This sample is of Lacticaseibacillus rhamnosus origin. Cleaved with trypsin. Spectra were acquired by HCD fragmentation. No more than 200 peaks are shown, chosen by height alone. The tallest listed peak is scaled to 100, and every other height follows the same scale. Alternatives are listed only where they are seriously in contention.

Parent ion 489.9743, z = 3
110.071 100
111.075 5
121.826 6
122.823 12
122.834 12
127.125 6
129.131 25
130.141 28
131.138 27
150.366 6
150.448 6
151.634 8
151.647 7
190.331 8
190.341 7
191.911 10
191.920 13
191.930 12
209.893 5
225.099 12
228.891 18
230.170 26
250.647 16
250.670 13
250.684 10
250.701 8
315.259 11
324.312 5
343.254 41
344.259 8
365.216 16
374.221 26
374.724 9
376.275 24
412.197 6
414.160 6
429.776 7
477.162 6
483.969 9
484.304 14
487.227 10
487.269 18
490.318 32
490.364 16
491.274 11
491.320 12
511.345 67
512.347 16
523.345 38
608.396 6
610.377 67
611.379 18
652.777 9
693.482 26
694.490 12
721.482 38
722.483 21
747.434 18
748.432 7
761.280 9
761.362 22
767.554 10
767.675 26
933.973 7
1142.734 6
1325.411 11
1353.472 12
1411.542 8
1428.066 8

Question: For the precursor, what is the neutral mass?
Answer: From (m/z − 1.00728) × 3 we get 1466.901 Da.

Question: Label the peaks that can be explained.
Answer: 110.071 [imm. H], 111.075 [imm. H 13C], 127.125 [reporter], 129.131 [reporter], 130.141 [reporter], 131.138 [reporter], 225.099 [HS internal], 230.170 [intact tag], 315.259 [a1], 343.254 [b1], 344.259 [b1 13C], 365.216 [y4-18^2+], 374.221 [y4^2+], 374.724 [y4^2+ 13C], 376.275 [y1], 429.776 [b6^2+], 483.969 [precursor-18^3+], 484.304 [precursor-17^3+], 511.345 [b3], 512.347 [b3 13C], 523.345 [y2], 608.396 [b4], 610.377 [y3], 611.379 [y3 13C], 693.482 [a5], 694.490 [a5 13C], 721.482 [b5], 722.483 [b5 13C], 747.434 [y4], 748.432 [y4 13C]

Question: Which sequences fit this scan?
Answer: [TMT6plex]-IPAPIHSFK[TMT6plex]
Certainty: 99%

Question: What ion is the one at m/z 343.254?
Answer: What appears at m/z 343.254 is b1, namely the first residue (I), charge 1+.